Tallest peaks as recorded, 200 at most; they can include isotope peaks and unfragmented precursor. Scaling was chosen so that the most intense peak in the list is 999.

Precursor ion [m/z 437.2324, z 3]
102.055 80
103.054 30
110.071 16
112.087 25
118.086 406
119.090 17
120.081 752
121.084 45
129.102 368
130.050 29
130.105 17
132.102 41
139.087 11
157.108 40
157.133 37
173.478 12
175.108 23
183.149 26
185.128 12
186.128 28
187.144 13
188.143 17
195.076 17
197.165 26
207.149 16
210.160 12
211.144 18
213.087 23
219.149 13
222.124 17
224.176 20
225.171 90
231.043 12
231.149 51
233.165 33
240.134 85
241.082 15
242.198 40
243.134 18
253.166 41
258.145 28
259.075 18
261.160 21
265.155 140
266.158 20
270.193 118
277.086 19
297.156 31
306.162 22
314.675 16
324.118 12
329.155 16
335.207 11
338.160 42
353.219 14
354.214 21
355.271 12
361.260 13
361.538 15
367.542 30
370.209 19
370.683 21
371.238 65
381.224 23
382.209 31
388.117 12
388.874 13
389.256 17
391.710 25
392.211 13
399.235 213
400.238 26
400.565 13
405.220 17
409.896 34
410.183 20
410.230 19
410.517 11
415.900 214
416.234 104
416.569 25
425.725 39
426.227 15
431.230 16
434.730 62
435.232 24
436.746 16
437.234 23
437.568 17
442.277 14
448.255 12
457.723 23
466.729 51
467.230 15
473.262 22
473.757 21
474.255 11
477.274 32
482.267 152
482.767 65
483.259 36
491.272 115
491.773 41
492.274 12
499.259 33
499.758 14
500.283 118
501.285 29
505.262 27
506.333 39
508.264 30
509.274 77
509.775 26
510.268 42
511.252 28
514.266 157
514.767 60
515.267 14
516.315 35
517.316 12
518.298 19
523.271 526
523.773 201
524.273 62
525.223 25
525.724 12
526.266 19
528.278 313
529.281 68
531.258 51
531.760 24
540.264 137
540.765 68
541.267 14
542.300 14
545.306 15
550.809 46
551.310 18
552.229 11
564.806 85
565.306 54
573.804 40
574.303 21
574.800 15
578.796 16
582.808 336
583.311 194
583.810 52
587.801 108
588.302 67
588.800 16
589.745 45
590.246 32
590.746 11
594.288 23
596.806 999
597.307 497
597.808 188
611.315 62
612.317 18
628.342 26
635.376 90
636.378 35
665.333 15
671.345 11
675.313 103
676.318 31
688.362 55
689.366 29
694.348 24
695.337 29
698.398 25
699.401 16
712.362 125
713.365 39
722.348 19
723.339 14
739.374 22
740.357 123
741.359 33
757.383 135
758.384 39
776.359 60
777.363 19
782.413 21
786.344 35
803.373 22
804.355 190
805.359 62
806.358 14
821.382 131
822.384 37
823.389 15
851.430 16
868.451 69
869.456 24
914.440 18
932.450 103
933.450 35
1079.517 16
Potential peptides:
#1 RLEEM(+15.99)EKIFV, 0.99
PTMs: oxidation on M5
Precursor mass error: +0.5 ppm
Backbone bonds with an ion: 8 of 9
Protein match: Cap-specific mRNA (nucleoside-2'-O-)-methyltransferase 1 (CMTR1, Q8N1G2)
Taxon: Homo sapiens
Labelled peaks:
imm(E) 102.06
imm(R-17) 112.09
y1 118.09
y1 iso1 119.09
imm(F) 120.08
imm(F) iso1 121.08
IF-28 internal 233.17
EK-18 internal 240.13
a2 242.20
LE internal 243.13
b2-17 253.17
EK internal 258.15
EM(+15.99)-18 internal 259.08
IF internal 261.16
y2 265.16
y2 iso1 266.16
b2 270.19
EM(+15.99) internal 277.09
b5-18^2+ 329.16
b5^2+ 338.16
a3 371.24
b3-18 381.22
b3-17 382.21
KIF internal 389.26
y6^2+ 391.71
y6^2+ iso1 392.21
b3 399.24
b3 iso1 400.24
parent-64^3+ 415.90
parent-64^3+ iso1 416.23
parent-64^3+ iso2 416.57
parent-18^3+ 431.23
parent^3+ 437.23
parent^3+ iso1 437.57
b7-18^2+ 457.72
b7^2+ 466.73
b7^2+ iso1 467.23
a4 500.28
a4 iso1 501.29
y4 506.33
b4-18 510.27
b4-17 511.25
b8-18^2+ 514.27
b8-18^2+ iso1 514.77
b8-18^2+ iso2 515.27
EKIF internal 518.30
b8^2+ 523.27
b8^2+ iso1 523.77
b8^2+ iso2 524.27
b4 528.28
b4 iso1 529.28
b9-18^2+ 587.80
b9-18^2+ iso1 588.30
b9-18^2+ iso2 588.80
b9^2+ 596.81
b9^2+ iso1 597.31
b9^2+ iso2 597.81
b5-64 611.32
b5-64 iso1 612.32
y5 635.38
y5 iso1 636.38
b5 675.31
b5 iso1 676.32
b6-64 740.36
b6-64 iso1 741.36
a6 776.36
a6 iso1 777.36
y6 782.41
b6-18 786.34
b6 804.36
b6 iso1 805.36
b6 iso2 806.36
b7-64 868.45
b7-64 iso1 869.46
b7-18 914.44
b7 932.45
b7 iso1 933.45

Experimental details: Taxonomy: Homo sapiens. Recorded for this sample: run type: fraction series; strain: SK-N-MC expressing HLA-A*02:01; material: cells; health: Ewing sarcoma; treatment: interferon gamma; dose: 100 IU/mL; time: 24 h; extract: HLA class I peptides (bb7.2 immunoprecipitation); fraction: 6. No protease step here; the peptides were measured undigested. MS/MS on Orbitrap Fusion, fragmentation by HCD.